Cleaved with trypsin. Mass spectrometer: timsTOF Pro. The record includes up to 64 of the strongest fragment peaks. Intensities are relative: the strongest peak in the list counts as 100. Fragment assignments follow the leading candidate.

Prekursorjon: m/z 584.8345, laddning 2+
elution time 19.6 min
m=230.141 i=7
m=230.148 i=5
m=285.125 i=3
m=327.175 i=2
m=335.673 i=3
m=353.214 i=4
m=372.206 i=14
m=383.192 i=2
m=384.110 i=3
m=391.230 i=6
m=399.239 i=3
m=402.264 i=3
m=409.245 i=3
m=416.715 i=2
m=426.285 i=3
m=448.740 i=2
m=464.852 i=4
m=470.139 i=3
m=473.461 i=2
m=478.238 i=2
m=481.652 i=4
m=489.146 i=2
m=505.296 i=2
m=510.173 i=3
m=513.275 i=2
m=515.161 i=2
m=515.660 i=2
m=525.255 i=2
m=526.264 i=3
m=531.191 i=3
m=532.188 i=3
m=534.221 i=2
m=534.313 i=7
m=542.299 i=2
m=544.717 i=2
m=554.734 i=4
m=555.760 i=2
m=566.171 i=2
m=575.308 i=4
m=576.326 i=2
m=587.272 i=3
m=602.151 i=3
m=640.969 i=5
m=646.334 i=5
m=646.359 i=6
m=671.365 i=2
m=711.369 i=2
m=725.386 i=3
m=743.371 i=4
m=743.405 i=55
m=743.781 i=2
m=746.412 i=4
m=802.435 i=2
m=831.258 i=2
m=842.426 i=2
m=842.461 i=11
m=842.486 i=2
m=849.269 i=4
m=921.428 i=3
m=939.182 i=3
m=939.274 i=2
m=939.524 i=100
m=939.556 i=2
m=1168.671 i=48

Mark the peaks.
575.308 -> y5; 646.359 -> y6; 743.405 -> y7; 372.206 -> y7(2+); 842.461 -> y8; 939.524 -> y9; 534.313 -> y10(2+); 230.148 -> b2; 725.386 -> y7-H2O; 409.245 -> b4-NH3; 576.326 -> prec-NH3(2+); 1168.671 -> prec; 383.192 -> int. VPAD

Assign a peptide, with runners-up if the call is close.
TKPVPADVVSR, confident